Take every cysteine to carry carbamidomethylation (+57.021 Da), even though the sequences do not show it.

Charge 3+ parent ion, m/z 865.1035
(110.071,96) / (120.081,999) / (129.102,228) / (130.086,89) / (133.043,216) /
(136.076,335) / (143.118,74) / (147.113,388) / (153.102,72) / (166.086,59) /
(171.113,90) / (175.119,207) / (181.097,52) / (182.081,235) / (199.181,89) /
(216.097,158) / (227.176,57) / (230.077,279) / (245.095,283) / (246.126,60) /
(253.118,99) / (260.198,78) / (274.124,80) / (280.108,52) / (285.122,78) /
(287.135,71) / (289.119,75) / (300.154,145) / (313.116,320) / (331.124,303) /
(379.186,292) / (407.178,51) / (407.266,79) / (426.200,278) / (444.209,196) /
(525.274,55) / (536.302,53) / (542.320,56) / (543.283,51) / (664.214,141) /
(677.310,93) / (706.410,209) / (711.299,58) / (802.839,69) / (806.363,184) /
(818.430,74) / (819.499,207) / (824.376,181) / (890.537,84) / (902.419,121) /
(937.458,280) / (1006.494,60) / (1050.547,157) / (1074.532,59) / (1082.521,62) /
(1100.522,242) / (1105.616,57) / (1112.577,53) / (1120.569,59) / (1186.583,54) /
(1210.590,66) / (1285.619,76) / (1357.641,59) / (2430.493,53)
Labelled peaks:
110.071,imm. H
120.081,imm. F
129.102,y(1)-18
130.086,y(1)-17
133.043,imm. C(cam)
147.113,y(1)
199.181,a(2)
227.176,b(2)
260.198,y(2)
287.135,internal SQA
300.154,internal GLE
407.266,y(3)
536.302,y(4)
706.410,y(6)
806.363,b(7)-18
819.499,y(7)
824.376,b(7)
890.537,y(8)
937.458,b(8)
1050.547,b(9)
1105.616,y(10)
1210.590,b(10)
1357.641,b(11)
Plausible peptides:
1) IIDEHTDILCFMSQALGLEFIK (confidence 99%)
Mods: only the fixed ones; Elemental formula: C117H185N27O35S2; Error: -3.1 ppm; Share of listed intensity explained: 44%; Bond coverage: 14 of 21

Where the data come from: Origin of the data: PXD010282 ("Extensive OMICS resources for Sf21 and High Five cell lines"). Organisms in this study: Spodoptera frugiperda and Trichoplusia ni. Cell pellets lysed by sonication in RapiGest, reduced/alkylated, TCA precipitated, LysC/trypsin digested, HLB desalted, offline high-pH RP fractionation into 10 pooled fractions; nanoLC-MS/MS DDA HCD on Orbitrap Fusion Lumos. The sample: strain: Sf21; material: cells; extract: tryptic peptides, high pH reversed-phase prefractionated; method: MaxQuant Andromeda peak list, HCD FTMS. Digestion protease: trypsin. Fragments with a clear isotope pattern were recalculated as singly charged ions.